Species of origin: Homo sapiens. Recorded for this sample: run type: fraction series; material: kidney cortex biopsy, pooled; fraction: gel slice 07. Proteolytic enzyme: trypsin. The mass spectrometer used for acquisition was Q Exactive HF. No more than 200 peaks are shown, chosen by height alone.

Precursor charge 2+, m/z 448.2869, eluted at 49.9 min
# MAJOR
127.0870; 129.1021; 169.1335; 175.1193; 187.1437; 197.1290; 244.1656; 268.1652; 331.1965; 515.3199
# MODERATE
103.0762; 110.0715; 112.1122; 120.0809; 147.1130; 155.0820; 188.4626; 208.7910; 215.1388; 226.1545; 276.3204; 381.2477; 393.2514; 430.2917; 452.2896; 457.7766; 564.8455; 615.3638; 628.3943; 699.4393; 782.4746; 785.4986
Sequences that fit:
#1 (+26.02)-LGALALSPK - fair, 80%
Labelled peaks: [(197.1290, "b2"), (268.1652, "b3"), (244.1656, "y2"), (515.3199, "y5"), (331.1965, "y3"), (169.1335, "a2"), (129.1021, "y1-H2O"), (381.2477, "b4"), (628.3943, "y6"), (147.1130, "y1"), (452.2896, "b5"), (226.1545, "y2-H2O"), (699.4393, "y7"), (112.1122, "a1")]